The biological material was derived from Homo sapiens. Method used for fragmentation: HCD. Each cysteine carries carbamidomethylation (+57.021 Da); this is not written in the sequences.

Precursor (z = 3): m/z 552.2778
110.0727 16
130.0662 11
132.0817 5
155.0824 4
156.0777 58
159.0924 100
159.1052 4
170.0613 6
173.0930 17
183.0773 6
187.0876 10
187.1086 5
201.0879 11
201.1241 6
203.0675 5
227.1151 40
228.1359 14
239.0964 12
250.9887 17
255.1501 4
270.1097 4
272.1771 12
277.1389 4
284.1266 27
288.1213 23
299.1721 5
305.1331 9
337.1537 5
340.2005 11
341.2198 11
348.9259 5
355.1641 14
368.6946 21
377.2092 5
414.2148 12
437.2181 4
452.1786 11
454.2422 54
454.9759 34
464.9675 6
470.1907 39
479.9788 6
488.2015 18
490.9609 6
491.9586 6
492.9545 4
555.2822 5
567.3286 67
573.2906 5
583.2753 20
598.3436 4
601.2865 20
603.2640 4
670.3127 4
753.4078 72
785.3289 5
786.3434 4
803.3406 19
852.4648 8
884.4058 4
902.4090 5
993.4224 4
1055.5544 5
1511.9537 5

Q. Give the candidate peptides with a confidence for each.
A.
#1 EATADISDVWLNLAH	0.99

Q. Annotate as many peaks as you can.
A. 156.0777 y1 | 227.1151 y2 | 340.2005 y3 | 454.2422 y4 | 567.3286 y5 | 753.4078 y6 | 377.2092 y6 2+ | 201.0879 b2 | 488.2015 b5 | 601.2865 b6 | 803.3406 b8 | 902.4090 b9 | 437.2181 y4-NH3 | 368.6946 y6-NH3 2+ | 183.0773 b2-H2O | 284.1266 b3-H2O | 355.1641 b4-H2O | 470.1907 b5-H2O | 583.2753 b6-H2O | 670.3127 b7-H2O | 785.3289 b8-H2O | 884.4058 b9-H2O | 173.0930 a2 | 573.2906 a6 | 201.1241 internal-IS | 203.0675 internal-SD | 228.1359 internal-LN | 270.1097 internal-TAD-H2O | 288.1213 internal-TAD | 299.1721 internal-NLA | 341.2198 internal-LNL | 414.2148 internal-WLN | 110.0727 immonium H | 159.0924 immonium W

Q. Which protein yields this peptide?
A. RNA polymerase-associated protein CTR9 homolog (CTR9, Q6PD62), residues 675 to 689.

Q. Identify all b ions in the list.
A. b2, b5, b6, b8 and b9.